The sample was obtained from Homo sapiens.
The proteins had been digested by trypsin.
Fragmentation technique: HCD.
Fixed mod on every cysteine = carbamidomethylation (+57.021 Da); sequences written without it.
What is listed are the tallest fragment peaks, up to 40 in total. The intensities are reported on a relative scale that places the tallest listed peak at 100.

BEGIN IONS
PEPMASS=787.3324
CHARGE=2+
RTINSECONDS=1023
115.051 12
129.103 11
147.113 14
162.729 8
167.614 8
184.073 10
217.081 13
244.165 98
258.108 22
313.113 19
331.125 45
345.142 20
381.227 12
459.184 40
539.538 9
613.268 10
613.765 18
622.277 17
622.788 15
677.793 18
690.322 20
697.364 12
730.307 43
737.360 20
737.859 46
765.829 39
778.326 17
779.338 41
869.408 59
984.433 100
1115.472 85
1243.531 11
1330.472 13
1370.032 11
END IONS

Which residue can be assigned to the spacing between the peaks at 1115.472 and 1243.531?
Gap: 128.059 | Match: glutamine (Q) | Residue mass: 128.059

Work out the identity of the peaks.
115.051 -> b1 | 129.103 -> y1-H2O | 147.113 -> y1 | 184.073 -> b2-H2O | 217.081 -> internal SE | 244.165 -> y2 | 258.108 -> internal EQ | 313.113 -> b3-H2O | 331.125 -> b3 | 345.142 -> internal SEQ | 381.227 -> y3 | 459.184 -> b4 | 613.268 -> y11-H2O^2 | 613.765 -> y11-NH3^2 | 622.277 -> y11^2 | 677.793 -> y12-H2O^2 | 697.364 -> y6 | 730.307 -> y13^2 | 778.326 -> p-H2O^2 | 869.408 -> y8 | 984.433 -> y9 | 1115.472 -> y10 | 1243.531 -> y11 | 1330.472 -> b12

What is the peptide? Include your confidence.
- (+43.01)-ASEQMDGDNTTHPK 99%

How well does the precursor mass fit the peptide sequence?
We calculate m/z 787.3310, so the error is +1.8 ppm.

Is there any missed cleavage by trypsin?
No.